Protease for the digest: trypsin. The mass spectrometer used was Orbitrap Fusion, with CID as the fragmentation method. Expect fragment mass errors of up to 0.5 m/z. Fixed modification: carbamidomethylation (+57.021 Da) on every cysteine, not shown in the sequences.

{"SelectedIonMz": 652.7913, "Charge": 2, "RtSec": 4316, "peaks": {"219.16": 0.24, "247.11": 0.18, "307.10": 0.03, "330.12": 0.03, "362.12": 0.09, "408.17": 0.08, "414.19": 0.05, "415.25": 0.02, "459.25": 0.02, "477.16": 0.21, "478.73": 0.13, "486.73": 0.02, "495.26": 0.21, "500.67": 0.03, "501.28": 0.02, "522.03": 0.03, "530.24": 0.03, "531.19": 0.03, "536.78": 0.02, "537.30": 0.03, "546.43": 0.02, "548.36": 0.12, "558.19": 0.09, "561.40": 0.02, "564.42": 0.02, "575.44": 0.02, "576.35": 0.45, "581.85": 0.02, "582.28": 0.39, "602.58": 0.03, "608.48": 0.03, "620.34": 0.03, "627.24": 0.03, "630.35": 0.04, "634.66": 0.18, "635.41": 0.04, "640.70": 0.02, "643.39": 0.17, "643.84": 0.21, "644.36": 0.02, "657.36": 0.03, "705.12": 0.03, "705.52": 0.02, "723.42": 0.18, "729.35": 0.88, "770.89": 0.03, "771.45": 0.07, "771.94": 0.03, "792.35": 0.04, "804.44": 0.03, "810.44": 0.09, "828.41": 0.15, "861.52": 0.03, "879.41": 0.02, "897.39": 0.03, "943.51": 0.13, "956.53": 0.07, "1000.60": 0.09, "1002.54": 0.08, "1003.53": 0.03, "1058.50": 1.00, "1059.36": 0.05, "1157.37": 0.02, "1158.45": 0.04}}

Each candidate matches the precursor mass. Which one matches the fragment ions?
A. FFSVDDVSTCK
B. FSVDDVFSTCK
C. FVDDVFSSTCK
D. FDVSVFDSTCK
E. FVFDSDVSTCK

Choice C (FVDDVFSSTCK). Tally of matched b and y ions: 7 for A, 8 for B, 17 for C, 11 for D and 9 for E.

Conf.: secure, 99%
Assigned peaks:
219.16  a2
247.11  b2
307.10  y2
362.12  b3
408.17  y3
459.25  b4-H2O
477.16  b4
495.26  y4
548.36  a5
558.19  b5-H2O
576.35  b5
582.28  y5
643.84  prec-H2O++
723.42  b6
729.35  y6
792.35  b7-H2O
810.44  b7
828.41  y7
879.41  b8-H2O
897.39  b8
943.51  y8
1058.50  y9
1059.36  y9 isotope
1158.45  b10